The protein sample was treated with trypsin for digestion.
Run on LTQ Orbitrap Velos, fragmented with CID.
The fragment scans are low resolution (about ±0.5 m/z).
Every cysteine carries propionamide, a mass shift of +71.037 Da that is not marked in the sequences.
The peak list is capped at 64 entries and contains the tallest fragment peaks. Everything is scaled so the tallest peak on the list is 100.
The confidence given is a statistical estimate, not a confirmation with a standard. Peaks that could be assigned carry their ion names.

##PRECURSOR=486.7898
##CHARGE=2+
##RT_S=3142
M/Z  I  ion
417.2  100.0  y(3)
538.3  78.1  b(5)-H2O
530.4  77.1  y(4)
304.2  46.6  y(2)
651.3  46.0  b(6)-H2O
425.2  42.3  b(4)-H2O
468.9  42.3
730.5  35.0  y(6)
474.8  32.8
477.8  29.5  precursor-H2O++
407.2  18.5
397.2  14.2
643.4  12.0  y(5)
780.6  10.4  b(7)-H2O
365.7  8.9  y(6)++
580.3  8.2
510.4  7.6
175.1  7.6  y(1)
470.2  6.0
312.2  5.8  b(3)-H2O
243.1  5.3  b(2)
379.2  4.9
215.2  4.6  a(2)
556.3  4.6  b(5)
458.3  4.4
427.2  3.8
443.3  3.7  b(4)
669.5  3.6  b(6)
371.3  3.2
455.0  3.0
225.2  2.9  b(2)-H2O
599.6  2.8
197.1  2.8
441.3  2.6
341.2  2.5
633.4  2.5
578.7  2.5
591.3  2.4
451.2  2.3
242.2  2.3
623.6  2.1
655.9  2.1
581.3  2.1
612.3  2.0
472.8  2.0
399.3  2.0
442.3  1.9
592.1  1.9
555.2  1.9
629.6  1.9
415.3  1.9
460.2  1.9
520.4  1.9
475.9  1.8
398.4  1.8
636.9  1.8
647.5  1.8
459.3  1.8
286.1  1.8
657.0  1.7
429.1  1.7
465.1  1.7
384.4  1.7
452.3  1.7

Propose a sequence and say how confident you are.
ELSLLLER
Posterior probability: 99%
Alternatives: none

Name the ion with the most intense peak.
Peak m/z 417.2 -> y(3): the last 3 residues (LER), charge 1+.